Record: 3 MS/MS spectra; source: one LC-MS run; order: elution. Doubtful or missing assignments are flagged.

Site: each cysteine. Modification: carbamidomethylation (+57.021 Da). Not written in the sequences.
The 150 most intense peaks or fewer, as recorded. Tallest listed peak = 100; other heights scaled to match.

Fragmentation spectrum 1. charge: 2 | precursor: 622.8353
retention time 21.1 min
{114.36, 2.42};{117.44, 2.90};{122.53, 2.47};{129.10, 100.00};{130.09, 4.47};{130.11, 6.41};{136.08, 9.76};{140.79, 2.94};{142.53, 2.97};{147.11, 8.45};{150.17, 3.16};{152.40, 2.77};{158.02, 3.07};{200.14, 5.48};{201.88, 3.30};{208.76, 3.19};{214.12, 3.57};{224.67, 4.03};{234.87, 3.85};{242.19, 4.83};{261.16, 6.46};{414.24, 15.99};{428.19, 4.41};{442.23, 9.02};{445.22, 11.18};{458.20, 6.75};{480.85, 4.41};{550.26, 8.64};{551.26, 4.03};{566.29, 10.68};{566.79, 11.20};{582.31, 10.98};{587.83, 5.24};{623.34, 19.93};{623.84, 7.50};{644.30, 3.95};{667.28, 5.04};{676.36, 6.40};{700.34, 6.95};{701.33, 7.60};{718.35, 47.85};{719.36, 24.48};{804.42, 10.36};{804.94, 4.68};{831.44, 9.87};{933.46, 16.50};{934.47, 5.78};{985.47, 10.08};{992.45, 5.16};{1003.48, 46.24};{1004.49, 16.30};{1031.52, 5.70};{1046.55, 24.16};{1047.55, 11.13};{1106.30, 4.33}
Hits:
1. IKGDIPASW(ox)NK	moderate
Annotated peaks:
y1-H2O 129.10
y1-NH3 130.09
y1-H2O M+1 130.11
y1 147.11
b2 242.19
y2 261.16
b4 414.24
y3-H2O 445.22
int. PASW(ox) 458.20
y4 550.26
y4 M+1 551.26
y10 2+ 566.29
y10 2+ M+1 566.79
y6-H2O 700.34
y6-NH3 701.33
y6 718.35
y6 M+1 719.36
y7 831.44
y9-H2O 985.47
y9 1003.48
y9 M+1 1004.49

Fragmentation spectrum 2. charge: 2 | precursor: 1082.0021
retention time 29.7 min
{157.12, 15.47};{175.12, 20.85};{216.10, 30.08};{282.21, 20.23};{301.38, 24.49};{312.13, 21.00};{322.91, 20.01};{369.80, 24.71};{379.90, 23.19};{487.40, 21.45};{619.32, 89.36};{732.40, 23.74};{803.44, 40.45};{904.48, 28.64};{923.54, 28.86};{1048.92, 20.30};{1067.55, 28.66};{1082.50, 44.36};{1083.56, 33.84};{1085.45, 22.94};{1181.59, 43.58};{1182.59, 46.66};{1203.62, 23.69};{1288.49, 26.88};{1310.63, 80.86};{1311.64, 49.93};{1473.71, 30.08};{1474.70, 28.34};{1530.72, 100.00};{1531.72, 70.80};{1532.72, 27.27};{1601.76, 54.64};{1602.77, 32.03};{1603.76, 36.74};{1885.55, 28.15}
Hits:
1. NTSTGTAGYENYTAISTNAAR	very high
Calculated monoisotopic mass: 2161.9876 Da
Bond coverage: 12 of 20
Termini: one end was not made by the enzyme
Order not fixed by the main ion series: N1-T2, S3-T6, S16-A20
Annotated peaks:
y1 175.12
b2 216.10
y6 619.32
y7 732.40
y8 803.44
y9 904.48
y10 1067.55
y11 1181.59
y11 M+1 1182.59
y12 1310.63
y12 M+1 1311.64
y13 1473.71
y13 M+1 1474.70
y14 1530.72
y14 M+1 1531.72
y14 M+2 1532.72
y15 1601.76
y15 M+1 1602.77
y15 M+2 1603.76

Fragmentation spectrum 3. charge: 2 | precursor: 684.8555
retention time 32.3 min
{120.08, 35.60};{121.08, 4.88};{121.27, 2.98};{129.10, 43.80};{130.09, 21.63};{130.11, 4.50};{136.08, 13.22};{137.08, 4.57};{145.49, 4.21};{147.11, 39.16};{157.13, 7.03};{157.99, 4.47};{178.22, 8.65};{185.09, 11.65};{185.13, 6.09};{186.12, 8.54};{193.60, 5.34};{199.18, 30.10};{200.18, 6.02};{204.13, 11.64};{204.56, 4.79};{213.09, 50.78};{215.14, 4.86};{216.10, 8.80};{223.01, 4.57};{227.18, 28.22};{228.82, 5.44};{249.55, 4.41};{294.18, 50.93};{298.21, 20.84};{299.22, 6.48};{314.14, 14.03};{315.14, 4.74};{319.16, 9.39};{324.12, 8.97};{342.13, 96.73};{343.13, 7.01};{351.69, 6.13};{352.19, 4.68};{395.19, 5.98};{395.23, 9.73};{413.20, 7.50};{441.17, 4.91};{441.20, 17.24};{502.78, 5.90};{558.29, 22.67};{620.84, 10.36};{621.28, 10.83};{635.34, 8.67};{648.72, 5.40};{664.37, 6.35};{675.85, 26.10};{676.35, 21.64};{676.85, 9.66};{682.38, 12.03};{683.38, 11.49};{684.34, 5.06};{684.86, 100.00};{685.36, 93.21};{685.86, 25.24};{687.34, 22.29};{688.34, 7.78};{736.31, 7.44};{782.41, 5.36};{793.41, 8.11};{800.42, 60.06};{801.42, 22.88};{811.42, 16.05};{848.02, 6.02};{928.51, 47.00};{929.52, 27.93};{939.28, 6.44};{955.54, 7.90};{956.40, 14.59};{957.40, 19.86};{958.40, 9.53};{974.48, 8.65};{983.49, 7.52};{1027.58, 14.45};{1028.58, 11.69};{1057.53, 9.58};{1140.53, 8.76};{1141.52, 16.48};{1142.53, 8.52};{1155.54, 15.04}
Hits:
1. (+26)-EGEVKIEYTFK	high
Calculated monoisotopic mass: 1367.6973 Da
Bond coverage: 9 of 10
Order not fixed by the main ion series: E1-G2
Annotated peaks:
imm(F) 120.08
imm(F) M+1 121.08
y1-H2O 129.10
y1-NH3 130.09
y1-H2O M+1 130.11
imm(Y) 136.08
y1 147.11
a2 185.09
b2 213.09
y2 294.18
a3 314.14
a3 M+1 315.14
b3-H2O 324.12
b3 342.13
b3 M+1 343.13
y3 395.23
a4 413.20
b4 441.20
y4 558.29
b6-H2O 664.37
p-H2O 2+ 675.85
p-H2O 2+ M+1 676.35
p-H2O 2+ M+2 676.85
b6 682.38
p 2+ 684.86
p 2+ M+1 685.36
p 2+ M+2 685.86
y5 687.34
y5 M+1 688.34
y6-H2O 782.41
b7-H2O 793.41
y6 800.42
y6 M+1 801.42
b7 811.42
y7 928.51
y7 M+1 929.52
b8 974.48
y8 1027.58
y8 M+1 1028.58
b9-H2O 1057.53

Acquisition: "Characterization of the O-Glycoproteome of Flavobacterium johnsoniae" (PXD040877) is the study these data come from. Source species: Flavobacterium johnsoniae UW101. Recorded for this sample: strain: UW101; extract: SDS-PAGE gel bands, trypsin digest. Protease for the digest: trypsin. The spectra were recorded on Orbitrap Fusion Lumos.